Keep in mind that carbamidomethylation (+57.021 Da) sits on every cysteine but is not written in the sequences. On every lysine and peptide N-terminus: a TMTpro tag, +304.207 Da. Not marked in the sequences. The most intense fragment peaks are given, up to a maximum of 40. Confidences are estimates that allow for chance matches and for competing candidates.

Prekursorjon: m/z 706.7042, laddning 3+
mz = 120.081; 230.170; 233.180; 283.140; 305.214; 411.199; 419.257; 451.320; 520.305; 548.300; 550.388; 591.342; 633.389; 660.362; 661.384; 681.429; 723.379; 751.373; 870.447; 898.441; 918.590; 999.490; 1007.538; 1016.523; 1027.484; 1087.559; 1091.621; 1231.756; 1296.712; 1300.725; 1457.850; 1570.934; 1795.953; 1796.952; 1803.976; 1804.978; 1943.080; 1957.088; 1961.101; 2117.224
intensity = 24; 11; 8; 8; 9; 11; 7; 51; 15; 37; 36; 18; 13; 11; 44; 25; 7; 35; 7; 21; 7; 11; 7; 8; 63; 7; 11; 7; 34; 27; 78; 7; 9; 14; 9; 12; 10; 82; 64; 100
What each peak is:
120.08 imm. F
283.14 int PAN
305.21 tag ion
411.20 int PANQ
451.32 y(1)
520.31 b(2)
550.39 y(2)
591.34 b(3)
681.43 y(3)
723.38 a(4)
751.37 b(4)
870.45 a(5)
898.44 b(5)
999.49 a(6)
1027.48 b(6)
1091.62 y(7)
Putative IDs: {"TNACFEPANQMVK": "very strong, 99%"}
Modified residues: only the fixed ones
Calculated monoisotopic mass: 2117.0895 Da
Bond coverage: 8 of 12
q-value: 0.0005
Measured neutral mass: 2117.091 Da

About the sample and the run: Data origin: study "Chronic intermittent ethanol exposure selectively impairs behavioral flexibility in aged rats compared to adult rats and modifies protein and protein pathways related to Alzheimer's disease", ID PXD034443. The sample was obtained from Rattus norvegicus. Sample details: material: hippocampus; time: aged (70 weeks old at start); tmt mix: ethanol gavage and water gavage rats; fraction: 3. Digestion enzyme: trypsin. The experiment used Q Exactive HF as its mass spectrometer.